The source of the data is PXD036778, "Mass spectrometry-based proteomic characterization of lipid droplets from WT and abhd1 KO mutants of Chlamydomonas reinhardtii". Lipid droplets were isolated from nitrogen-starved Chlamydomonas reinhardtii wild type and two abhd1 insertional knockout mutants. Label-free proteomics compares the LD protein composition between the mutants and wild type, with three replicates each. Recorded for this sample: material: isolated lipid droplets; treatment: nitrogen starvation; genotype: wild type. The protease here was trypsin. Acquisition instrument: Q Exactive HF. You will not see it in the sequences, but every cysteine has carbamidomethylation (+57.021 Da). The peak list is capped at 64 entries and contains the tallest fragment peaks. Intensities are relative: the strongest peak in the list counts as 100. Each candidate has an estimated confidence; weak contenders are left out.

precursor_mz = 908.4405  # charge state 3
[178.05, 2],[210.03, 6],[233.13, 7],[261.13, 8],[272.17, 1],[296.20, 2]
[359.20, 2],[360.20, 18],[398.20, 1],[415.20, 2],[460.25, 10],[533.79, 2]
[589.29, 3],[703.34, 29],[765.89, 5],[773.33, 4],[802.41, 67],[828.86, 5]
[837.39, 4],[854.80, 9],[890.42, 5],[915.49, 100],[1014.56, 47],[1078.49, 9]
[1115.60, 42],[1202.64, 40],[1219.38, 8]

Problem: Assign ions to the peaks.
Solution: 272.17 [y2 +PR], 359.20 [y3 +S], 460.25 [y4 +T], 589.29 [y5 +E], 703.34 [y6 +N], 802.41 [y7 +V], 915.49 [y8 +I], 1014.56 [y9 +V], 1115.60 [y10 +T], 1202.64 [y11 +S], 261.13 [b2 +M(+15.99)L], 360.20 [b3 +V], 296.20 [b3-64], 233.13 [a2]

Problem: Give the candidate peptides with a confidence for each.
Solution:
#1 M(+15.99)LVTNDTKDEEQTSTVIVNETSPR	99%

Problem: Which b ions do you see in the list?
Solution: b2 and b3.